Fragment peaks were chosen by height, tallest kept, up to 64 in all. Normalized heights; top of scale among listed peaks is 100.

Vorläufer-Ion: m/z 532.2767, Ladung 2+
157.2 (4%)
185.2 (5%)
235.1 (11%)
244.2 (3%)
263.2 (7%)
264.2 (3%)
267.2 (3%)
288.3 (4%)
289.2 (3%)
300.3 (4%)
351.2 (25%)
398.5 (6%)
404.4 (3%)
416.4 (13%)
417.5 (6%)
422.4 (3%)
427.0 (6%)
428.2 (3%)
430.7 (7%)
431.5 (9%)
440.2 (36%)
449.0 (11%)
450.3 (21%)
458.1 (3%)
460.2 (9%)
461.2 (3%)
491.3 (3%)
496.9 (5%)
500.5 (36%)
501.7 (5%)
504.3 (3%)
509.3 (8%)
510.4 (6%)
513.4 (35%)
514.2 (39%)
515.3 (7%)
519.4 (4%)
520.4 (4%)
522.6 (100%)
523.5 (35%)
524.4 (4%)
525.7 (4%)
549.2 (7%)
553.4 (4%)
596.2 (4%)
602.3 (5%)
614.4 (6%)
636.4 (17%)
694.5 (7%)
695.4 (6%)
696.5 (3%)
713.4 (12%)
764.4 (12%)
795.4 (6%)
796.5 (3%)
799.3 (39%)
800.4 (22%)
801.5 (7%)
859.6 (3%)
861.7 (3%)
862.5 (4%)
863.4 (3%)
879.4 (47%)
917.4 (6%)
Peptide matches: {"AIDQSVVGM(+15.99)K": "99%"}
Modifications: oxidation on M9; Molecular formula: C44H78N12O16S; Cleavages seen: 7 of 9
Ions assigned:
* 157.2 = a2
* 185.2 = b2
* 300.3 = b3
* 351.2 = y3
* 440.2 = y8++
* 450.3 = y4
* 549.2 = y5
* 614.4 = b6
* 636.4 = y6
* 713.4 = b7
* 764.4 = y7
* 879.4 = y8
* 917.4 = b9

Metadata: Species in the dataset: Bathymodiolus thermophilus and Bathymodiolus azoricus. Recorded for this sample: material: gill tissue. The protein sample was treated with trypsin for digestion. Fragment masses are of low resolution, good to about 0.5 m/z.